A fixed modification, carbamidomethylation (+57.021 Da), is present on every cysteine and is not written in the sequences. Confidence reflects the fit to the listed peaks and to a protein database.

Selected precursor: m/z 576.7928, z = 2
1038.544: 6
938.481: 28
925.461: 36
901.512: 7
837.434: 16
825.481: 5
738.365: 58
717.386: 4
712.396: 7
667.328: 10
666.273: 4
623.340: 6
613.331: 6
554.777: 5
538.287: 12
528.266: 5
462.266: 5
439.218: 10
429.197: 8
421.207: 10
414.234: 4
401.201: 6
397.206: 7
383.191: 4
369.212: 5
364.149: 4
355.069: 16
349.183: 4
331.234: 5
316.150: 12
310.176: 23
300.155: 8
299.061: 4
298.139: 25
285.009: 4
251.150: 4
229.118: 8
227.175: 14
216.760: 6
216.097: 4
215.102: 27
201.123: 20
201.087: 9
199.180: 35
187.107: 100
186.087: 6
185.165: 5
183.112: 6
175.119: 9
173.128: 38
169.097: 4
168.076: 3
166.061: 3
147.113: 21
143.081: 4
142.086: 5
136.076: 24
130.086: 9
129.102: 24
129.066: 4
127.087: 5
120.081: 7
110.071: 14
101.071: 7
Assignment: DVTVAEVEYK (confidence 99%)
Modifications: none
Chemical formula: C51H81N11O19
Calculated monoisotopic mass: 1151.5710 Da
Mass error: +0.0 ppm
Intensity explained: 64%
Bonds covered: 8 of 9
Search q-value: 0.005
Interpreted peaks: {"y1-H2O": 129.102, "y1-NH3": 130.086, "imm Y": 136.076, "y1": 147.113, "internal VT-CO": 173.128, "internal VT-H2O": 183.112, "a2": 187.107, "internal AE": 201.087, "internal VT": 201.123, "b2": 215.102, "internal EV": 229.118, "b3-H2O": 298.139, "internal VAE": 300.155, "y2": 310.176, "b3": 316.150, "b4-H2O": 397.206, "internal TVAE": 401.201, "y3-H2O": 421.207, "internal AEVE": 429.197, "y3": 439.218, "y4": 538.287, "y5": 667.328, "y6": 738.365, "y7": 837.434, "y8": 938.481}

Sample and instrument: Proteins were digested with trypsin.